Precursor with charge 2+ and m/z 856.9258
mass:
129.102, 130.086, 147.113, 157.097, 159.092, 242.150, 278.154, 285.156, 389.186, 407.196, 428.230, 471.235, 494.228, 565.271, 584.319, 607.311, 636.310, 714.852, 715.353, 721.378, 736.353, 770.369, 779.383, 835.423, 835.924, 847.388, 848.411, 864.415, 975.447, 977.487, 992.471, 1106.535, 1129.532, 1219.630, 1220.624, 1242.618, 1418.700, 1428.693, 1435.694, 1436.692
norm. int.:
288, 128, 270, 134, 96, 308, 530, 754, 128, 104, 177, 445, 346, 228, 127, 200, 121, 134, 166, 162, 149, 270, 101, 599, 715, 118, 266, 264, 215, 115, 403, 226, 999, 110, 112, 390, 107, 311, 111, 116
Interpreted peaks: 147.113 (y1 +K); 278.154 (y2 +M); 407.196 (y3 +E); 494.228 (y4 +S); 607.311 (y5 +L); 736.353 (y6 +E); 864.415 (y7 +Q); 992.471 (y8 +Q); 1129.532 (y9 +H); 565.271 (y9^2); 1242.618 (y10 +L); 1428.693 (y11 +W); 714.852 (y11^2); 157.097 (b1 +(+43.01)-L); 285.156 (b2 +Q); 471.235 (b3 +W); 584.319 (b4 +L); 721.378 (b5 +H); 977.487 (b7 +QQ); 1106.535 (b8 +E); 1219.630 (b9 +L); 1435.694 (b11 +SE); 130.086 (y1-NH3); 389.186 (y3-H2O); 847.388 (y7-NH3); 975.447 (y8-NH3); 770.369 (y12-NH3^2); 129.102 (a1); 848.411 (precursor-NH3^2); 428.230 (int QWL); 159.092 (immonium W); 715.353 (y11^2 iso1); 1220.624 (b9 iso1); 1436.692 (b11 iso1)
Peptide candidates: {"(+43.01)-LQWLHQQELSEMK": "confident, 99%"}
Modifications: carbamylation on the N-terminus
Calculated mass: 1711.8352 Da
Cleavages seen: 12 of 12
Protein's organism: Homo sapiens
Order not fixed by the main ion series: none

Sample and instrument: The origin of the sample is Homo sapiens. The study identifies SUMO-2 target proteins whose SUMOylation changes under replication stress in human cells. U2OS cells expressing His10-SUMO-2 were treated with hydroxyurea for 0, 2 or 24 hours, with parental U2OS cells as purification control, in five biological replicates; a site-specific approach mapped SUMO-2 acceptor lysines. Sample details: strain: U2OS; treatment: hydroxyurea; time: 24 h; extract: His10-SUMO-2 conjugate purification (denaturing). The digestion used trypsin. Acquired with HCD fragmentation.